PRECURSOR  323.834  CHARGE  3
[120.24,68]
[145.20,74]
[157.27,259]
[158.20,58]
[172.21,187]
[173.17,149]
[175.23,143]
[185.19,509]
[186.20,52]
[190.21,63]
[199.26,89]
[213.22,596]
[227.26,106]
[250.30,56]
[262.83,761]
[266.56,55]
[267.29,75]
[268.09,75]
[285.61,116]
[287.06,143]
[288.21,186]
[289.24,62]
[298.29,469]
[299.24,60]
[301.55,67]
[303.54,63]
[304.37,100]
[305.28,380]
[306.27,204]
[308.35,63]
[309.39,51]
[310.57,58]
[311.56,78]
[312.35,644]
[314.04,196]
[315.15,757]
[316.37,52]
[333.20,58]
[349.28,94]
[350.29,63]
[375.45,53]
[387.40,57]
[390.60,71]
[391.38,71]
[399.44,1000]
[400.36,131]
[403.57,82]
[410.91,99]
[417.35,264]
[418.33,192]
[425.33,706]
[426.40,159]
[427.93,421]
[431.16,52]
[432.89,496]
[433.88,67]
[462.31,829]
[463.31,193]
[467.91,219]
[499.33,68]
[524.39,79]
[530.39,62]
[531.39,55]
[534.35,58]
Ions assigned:
* 399.44 = y6^2
* 262.83 = y4^2
* 315.15 = b3-H2O
* 425.33 = y3
* 213.22 = y5^3 or y3^2
* 427.93 = y7^2
* 305.28 = a3
* 157.27 = y1-H2O
* 288.21 = y2
* 426.40 = y3 iso1
* 175.23 = y1
* 524.39 = y4
* 333.20 = b3
Plausible peptides: {"DGC[Carbamidomethyl]IVHLR": 0.99}
PTMs: carbamidomethylation on C3 | Intensity explained: 43% | Bonds covered: 7 of 7 | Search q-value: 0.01 | Neutral mass: 968.480 Da | Stretches of unproven order: none

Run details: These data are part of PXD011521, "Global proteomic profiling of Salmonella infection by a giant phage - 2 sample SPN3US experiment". Proteins were proteolysed with trypsin. Spectrometer: LTQ Orbitrap Velos. Fragment m/z values are accurate only to about 0.5.